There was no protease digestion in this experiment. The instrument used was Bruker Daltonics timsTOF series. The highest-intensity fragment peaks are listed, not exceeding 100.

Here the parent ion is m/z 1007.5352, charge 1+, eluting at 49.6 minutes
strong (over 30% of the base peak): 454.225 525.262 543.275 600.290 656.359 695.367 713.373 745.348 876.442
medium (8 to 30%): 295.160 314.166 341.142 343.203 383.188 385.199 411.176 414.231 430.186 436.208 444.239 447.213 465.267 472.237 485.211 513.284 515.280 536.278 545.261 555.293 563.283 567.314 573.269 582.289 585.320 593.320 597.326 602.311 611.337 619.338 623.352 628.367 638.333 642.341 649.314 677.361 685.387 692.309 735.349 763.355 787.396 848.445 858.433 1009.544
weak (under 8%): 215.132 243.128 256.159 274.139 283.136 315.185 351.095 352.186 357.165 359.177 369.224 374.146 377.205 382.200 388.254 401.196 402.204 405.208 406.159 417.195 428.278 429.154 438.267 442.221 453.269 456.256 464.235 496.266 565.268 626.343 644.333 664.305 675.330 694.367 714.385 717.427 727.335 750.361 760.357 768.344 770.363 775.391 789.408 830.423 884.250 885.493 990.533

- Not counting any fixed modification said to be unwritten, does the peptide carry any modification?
  No, none.

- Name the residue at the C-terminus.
  It is leucine or isoleucine (L/I).

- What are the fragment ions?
  - y2 +YL, 295.160
- y3 +G, 352.186
- y4 +L, 465.267
- y6 +SA, 623.352
- y7 +A, 694.367
- b3 +AEI, 314.166
- b4 +A, 385.199
- b5 +S, 472.237
- b6 +A, 543.275
- b7 +L, 656.359
- b8 +G, 713.373
- b9 +Y, 876.442
- b5-H2O, 454.225
- b6-H2O, 525.262
- b7-H2O, 638.333
- b8-H2O, 695.367
- b9-H2O, 858.433
- a5, 444.239
- a6, 515.280
- a7, 628.367
- a8, 685.387
- a9, 848.445
- precursor-NH3, 990.533
- internal-EI, 243.128
- internal-EIAS, 401.196
- internal-ALGY, 405.208
- b8+i, 714.385

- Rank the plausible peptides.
  AEIASALGYL 99%

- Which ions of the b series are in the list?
  b3, b4, b5, b6, b7, b8 and b9.